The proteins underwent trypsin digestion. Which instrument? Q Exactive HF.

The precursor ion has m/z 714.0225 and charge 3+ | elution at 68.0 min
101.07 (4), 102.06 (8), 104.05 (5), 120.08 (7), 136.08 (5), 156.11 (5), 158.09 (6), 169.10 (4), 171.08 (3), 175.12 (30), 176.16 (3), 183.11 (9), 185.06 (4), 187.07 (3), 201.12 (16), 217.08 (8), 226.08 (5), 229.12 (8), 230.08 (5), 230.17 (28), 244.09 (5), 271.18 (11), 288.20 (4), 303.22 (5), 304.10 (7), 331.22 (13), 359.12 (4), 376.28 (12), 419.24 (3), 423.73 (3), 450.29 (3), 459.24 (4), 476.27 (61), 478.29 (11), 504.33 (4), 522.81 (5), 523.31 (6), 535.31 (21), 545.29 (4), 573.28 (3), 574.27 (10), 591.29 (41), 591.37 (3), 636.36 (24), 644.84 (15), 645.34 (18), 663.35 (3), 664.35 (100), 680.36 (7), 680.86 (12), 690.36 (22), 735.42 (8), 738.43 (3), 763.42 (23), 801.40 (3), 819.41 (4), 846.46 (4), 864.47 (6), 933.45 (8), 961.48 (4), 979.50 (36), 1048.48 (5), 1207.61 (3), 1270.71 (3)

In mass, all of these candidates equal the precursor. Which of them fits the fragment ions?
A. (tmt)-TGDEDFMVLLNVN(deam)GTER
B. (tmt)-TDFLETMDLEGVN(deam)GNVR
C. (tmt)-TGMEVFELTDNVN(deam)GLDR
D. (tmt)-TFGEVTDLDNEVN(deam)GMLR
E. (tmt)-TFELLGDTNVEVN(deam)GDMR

D, i.e. (tmt)-TFGEVTDLDNEVN(deam)GMLR. Matched b and y fragment ions: 3 for A, 2 for B, 2 for C, 17 for D and 3 for E.

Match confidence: very high
Fragment annotation: 102.06 = imm. E | 104.05 = imm. M | 120.08 = imm. F | 158.09 = y1-NH3 | 175.12 = y1 | 183.11 = int VT-H2O | 187.07 = int GE | 201.12 = int VT | 217.08 = int TD | 226.08 = int NE-H2O | 229.12 = int EV | 230.08 = int DN | 230.17 = tag ion | 244.09 = int NE | 271.18 = y2-NH3 | 288.20 = y2 | 303.22 = a1 | 304.10 = int N(deam)GM | 331.22 = b1 | 359.12 = int DNE | 419.24 = y3 | 450.29 = a2 | 459.24 = y4-NH3 | 476.27 = y4 | 478.29 = b2 | 535.31 = b3 | 574.27 = y5-NH3 | 591.29 = y5 | 636.36 = a4 | 664.35 = b4 | 690.36 = y6 | 735.42 = a5 | 763.42 = b5 | 801.40 = y7-H2O | 819.41 = y7 | 846.46 = b6-H2O | 864.47 = b6 | 933.45 = y8 | 961.48 = b7-H2O | 979.50 = b7 | 1048.48 = y9 | 1207.61 = b9